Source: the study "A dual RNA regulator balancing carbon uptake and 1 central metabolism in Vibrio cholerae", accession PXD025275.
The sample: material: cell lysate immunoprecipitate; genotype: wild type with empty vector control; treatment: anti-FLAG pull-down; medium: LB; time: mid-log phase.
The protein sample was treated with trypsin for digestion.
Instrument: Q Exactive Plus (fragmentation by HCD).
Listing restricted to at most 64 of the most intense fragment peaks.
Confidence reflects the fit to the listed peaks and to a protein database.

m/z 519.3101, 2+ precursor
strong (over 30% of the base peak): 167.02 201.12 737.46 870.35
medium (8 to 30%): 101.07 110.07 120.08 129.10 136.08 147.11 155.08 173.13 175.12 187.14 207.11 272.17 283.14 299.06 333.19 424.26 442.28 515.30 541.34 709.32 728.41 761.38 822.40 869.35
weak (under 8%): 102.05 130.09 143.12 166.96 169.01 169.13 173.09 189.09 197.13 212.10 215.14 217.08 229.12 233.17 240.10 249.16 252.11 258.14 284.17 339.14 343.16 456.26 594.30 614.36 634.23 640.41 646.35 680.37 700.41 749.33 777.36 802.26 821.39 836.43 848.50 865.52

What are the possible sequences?
ATQPVVGPLR
Match probability: 99%

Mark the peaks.
mz,ion
175.12,y1
442.28,y4
541.34,y5
640.41,y6
737.46,y7
865.52,y8
173.09,b2
848.50,y8-NH3
155.08,b2-H2O
283.14,b3-H2O
101.07,immonium Q

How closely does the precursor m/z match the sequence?
The mass error is +2.6 ppm, as the calculated m/z is 519.3087.

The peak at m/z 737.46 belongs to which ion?
That peak, m/z 737.46, is y7: the last 7 residues (PVVGPLR), charge 1+.